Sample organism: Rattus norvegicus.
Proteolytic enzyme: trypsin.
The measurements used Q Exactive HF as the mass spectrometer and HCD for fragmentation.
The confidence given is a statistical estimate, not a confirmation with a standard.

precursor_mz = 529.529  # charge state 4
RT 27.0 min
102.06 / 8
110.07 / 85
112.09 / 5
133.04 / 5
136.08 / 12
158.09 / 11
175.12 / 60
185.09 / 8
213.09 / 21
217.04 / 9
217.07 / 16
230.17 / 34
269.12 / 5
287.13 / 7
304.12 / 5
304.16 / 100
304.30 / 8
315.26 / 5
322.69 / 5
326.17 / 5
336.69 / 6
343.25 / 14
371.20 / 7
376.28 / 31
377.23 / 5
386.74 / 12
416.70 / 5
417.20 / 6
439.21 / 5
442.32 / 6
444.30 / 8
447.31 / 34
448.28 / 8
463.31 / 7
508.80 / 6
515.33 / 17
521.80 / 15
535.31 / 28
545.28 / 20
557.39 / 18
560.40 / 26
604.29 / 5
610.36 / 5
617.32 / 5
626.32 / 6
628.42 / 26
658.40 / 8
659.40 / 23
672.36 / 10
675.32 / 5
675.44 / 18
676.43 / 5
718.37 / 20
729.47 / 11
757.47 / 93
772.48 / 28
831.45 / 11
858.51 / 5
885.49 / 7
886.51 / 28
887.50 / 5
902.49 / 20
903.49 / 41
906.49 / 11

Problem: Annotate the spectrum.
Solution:
y1: 376.28
y2: 447.31
y3: 560.40
y5: 772.48
y5++: 386.74
b1: 377.23
b2: 448.28
b3: 535.31
b4++: 336.69
b5++: 416.70
y4-NH3: 658.40
PDL internal: 326.17
imm. H: 110.07
imm. C(cam): 133.04
cleaved tag: 230.17

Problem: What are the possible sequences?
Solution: (+229.16)-FASHC(+57.02)LM(+15.99)NHPDLAK(+229.16)
Posterior probability: 99%

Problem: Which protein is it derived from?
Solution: Sister chromatid cohesion protein PDS5 homolog A (Pds5a, A4L9P7), residues 345 to 358; the same sequence is also encoded elsewhere (other genes: 2).

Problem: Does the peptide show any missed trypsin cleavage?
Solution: Zero missed sites.